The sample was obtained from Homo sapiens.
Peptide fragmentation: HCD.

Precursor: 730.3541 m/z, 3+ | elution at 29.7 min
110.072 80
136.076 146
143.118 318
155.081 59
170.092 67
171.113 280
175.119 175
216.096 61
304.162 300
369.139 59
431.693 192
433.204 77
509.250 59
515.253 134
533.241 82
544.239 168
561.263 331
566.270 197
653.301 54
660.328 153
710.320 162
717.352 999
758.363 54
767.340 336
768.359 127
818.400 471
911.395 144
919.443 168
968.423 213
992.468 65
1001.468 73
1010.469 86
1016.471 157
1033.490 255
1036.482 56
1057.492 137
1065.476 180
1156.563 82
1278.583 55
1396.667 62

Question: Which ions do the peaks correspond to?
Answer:
* 175.12 = y1
* 304.16 = y2
* 433.20 = y3
* 561.26 = y4
* 660.33 = y5
* 717.35 = y6
* 818.40 = y7
* 919.44 = y8
* 1033.49 = y9
* 1396.67 = y12
* 171.11 = b2
* 1057.49 = b9
* 1156.56 = b10
* 544.24 = y4-NH3
* 1016.47 = y9-NH3
* 758.36 = y13-H2O 2+
* 1001.47 = y17-NH3 2+
* 1036.48 = y18-H2O 2+
* 143.12 = a2
* 216.10 = NT internal
* 110.07 = imm. H
* 136.08 = imm. Y

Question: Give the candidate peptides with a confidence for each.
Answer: VAEEQVHTYVNTTGVQEER
ID confidence: firm, 99%